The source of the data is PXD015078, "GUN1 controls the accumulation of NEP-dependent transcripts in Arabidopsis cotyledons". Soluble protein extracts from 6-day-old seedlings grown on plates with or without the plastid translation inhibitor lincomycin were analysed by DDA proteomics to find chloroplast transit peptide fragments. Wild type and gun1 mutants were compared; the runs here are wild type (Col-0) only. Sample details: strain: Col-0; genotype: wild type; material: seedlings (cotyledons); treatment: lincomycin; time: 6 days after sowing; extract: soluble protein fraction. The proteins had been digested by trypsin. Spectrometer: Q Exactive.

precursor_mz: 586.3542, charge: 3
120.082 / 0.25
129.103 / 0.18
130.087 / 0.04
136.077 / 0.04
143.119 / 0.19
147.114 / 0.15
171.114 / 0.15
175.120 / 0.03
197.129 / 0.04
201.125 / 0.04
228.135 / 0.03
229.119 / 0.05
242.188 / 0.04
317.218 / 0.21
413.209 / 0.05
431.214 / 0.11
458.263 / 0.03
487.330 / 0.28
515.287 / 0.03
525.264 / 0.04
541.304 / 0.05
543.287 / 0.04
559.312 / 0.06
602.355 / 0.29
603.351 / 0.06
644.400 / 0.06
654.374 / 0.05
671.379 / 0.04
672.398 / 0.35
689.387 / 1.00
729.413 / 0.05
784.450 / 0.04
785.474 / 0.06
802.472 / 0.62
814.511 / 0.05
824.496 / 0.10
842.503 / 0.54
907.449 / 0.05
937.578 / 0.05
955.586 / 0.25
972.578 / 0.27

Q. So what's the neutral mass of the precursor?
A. The m/z less the proton mass (1.00728), all multiplied by 3, is 1756.041 Da.

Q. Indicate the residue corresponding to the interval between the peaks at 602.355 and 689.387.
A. Observed 87.032, residue mass 87.032, matched to serine (S).

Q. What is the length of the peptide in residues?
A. Number of residues: 17.

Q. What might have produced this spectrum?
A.
  KLSETLLGILSDGLGLK, 99%

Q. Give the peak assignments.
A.
147.11 → y1
317.22 → y3
487.33 → y5
602.36 → y6
689.39 → y7
802.47 → y8
972.58 → y10
242.19 → b2
458.26 → b4
559.31 → b5
672.40 → b6
785.47 → b7
842.50 → b8
955.59 → b9
129.10 → y1-H2O
130.09 → y1-NH3
671.38 → y7-H2O
541.30 → b5-H2O
824.50 → b8-H2O
937.58 → b9-H2O
644.40 → a6
814.51 → a8
143.12 → int LG-CO
171.11 → int LG
201.13 → int LS
228.14 → int GLG
431.21 → int LSET

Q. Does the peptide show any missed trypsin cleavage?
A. After K1; 1 in total.

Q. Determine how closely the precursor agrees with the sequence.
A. That is an error of +3.5 ppm, since the calculated m/z is 586.3521.